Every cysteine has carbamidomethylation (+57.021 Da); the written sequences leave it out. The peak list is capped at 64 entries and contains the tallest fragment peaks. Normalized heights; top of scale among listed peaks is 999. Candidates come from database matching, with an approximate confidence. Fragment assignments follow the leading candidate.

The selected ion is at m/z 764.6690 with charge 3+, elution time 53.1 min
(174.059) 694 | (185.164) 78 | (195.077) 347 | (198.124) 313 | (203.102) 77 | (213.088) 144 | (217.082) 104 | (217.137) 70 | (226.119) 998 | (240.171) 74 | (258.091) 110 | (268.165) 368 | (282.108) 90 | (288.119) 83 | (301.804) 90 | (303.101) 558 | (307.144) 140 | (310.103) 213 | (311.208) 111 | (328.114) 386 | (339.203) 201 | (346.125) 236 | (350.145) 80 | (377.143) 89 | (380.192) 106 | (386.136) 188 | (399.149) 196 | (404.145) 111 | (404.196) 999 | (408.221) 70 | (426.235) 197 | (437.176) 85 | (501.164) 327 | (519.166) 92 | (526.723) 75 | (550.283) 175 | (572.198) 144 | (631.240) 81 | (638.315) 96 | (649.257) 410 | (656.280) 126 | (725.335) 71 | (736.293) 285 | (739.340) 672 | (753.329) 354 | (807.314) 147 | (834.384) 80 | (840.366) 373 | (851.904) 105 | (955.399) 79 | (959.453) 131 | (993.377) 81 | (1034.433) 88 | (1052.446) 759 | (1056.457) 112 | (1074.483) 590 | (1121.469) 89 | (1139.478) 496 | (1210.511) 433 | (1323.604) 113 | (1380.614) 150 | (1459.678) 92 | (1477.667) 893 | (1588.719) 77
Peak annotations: y2 = 307.144; y3 = 404.196; y5 = 656.280; y6 = 753.329; y7 = 840.366; y8 = 955.399; y9 = 1052.446; y9^2 = 526.723; y10 = 1139.478; y11 = 1210.511; y12 = 1323.604; y13 = 1380.614; y14 = 1477.667; y14^2 = 739.340; y16^2 = 851.904; b1 = 174.059; b2 = 303.101; b3 = 404.145; b4 = 519.166; y9-H2O = 1034.433; y10-H2O = 1121.469; y14-H2O = 1459.678; y15-NH3 = 1588.719; b3-H2O = 386.136; b4-H2O = 501.164; b5-H2O = 572.198; int(PQ-CO) = 198.124; int(PD) = 213.088; int(TD) = 217.082; int(PQ) = 226.119; int(PC) = 258.091; int(PGL) = 268.165; int(TDA) = 288.119; int(ETD-H2O) = 328.114; int(PGLA) = 339.203; int(ETD) = 346.125; int(PHD) = 350.145; int(PQPG) = 380.192; int(PGLAS) = 426.235; int(DSPH) = 437.176; int(PDSPHD) = 649.257
Top candidate: (+42.01)-METDAPQPGLASPDSPHDPCK (99%)
Modified residues: acetylation on the N-terminus; Chemical formula: C95H146N26O36S2; Monoisotopic mass: 2290.9834 Da; Precursor mass error: +0.8 ppm; Share of listed intensity explained: 78%; Bond coverage: 17 of 20; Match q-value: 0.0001; Residues whose order the peaks leave open: P6-Q7, H17-D18, C20-K21

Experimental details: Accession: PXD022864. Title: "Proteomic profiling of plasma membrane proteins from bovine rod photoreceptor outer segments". The study's record names Bos taurus and Mus musculus. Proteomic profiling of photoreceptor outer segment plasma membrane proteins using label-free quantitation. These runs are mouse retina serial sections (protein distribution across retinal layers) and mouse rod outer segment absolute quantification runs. Experimental condition: material: retina serial section; section number: 3. Proteins were digested with trypsin. The peptide ions were fragmented by HCD; the mass spectrometer was Q Exactive HF.